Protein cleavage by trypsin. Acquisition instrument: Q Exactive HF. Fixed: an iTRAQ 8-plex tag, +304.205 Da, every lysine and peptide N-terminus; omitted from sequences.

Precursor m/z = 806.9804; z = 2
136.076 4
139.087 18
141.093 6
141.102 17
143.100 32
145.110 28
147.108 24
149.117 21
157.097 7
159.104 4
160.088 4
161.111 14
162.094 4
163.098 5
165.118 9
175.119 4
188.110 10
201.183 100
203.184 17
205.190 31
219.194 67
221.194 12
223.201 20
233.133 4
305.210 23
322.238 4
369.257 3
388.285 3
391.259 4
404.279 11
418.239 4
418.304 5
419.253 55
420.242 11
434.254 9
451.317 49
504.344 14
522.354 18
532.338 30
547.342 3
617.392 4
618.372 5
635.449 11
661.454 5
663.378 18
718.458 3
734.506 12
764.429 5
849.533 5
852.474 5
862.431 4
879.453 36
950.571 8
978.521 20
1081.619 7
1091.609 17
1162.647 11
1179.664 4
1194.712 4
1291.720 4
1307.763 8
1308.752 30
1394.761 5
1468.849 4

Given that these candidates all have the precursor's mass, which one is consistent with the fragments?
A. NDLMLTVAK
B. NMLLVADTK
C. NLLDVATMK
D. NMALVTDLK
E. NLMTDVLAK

The peptide is NLMTDVLAK (E). Count the b and y ions that match: 6 for A, 7 for B, 6 for C, 5 for D and 14 for E.

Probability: 0.99
Peak labels:
305.210: intact tag
391.259: a1
419.253: b1
451.317: y1
504.344: a2
522.354: y2
532.338: b2
663.378: b3
734.506: y4
764.429: b4
849.533: y5
862.431: b5-17
879.453: b5
978.521: b6
1081.619: y7
1091.609: b7
1162.647: b8
1194.712: y8